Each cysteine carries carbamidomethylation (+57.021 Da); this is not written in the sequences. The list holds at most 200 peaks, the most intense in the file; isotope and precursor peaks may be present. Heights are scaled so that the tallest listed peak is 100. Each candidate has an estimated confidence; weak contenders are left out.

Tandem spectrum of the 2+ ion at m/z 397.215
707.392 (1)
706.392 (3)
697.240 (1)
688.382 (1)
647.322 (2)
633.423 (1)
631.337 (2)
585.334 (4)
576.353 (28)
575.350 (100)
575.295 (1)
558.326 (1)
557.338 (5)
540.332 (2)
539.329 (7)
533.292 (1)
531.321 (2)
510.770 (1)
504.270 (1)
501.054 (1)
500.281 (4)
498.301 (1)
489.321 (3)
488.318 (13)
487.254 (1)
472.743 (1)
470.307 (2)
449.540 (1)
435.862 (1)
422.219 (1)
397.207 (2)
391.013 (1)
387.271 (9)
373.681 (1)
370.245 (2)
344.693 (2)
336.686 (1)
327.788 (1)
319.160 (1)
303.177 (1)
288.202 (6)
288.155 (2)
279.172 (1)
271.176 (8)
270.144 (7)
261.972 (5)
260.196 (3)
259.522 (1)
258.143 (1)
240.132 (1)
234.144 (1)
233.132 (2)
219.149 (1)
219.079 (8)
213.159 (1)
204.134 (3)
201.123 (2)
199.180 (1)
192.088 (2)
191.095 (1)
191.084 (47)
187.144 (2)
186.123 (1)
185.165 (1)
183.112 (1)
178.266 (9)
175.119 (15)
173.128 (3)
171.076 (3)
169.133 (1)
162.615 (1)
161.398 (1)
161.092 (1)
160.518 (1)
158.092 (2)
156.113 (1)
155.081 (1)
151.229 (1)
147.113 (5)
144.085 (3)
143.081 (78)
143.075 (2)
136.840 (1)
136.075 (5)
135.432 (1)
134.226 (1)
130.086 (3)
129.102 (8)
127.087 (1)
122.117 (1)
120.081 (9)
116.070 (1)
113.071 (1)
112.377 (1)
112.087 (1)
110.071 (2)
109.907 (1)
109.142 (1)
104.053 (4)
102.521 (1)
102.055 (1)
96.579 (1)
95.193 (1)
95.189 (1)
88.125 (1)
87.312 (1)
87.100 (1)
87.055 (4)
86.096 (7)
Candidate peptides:
  SMSTVIR: high
Calculated monoisotopic mass: 792.4164 Da
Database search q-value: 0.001
Observed mass: 792.415 Da
Marked peaks: {"575.350": "y5", "191.084": "a2", "576.353": "y5 isotope", "175.119": "y1", "488.318": "y4", "387.271": "y3", "219.079": "b2", "271.176": "y2-NH3", "86.096": "immonium L/I", "270.144": "int. STV-H2O", "288.202": "y2", "557.338": "y5-H2O", "104.053": "immonium M", "173.128": "int. TV-CO", "489.321": "y4 isotope", "706.392": "y6", "370.245": "y3-NH3", "288.155": "int. STV", "192.088": "a2 isotope", "158.092": "y1-NH3", "344.693": "y6-H2O++", "201.123": "int. TV", "470.307": "y4-H2O", "279.172": "y5-H2O++", "558.326": "y5-NH3", "185.165": "int. VI-CO", "183.112": "int. TV-H2O", "707.392": "y6 isotope", "688.382": "y6-H2O", "213.159": "int. VI", "112.087": "immonium R-NH3", "87.100": "immonium L/I isotope"}

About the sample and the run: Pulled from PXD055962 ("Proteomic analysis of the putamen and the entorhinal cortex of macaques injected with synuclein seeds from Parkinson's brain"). Sample conditions: organism: Papio (baboon). Proteins were subjected to digestion with trypsin. Instrument: Orbitrap Fusion Lumos (fragmentation by HCD).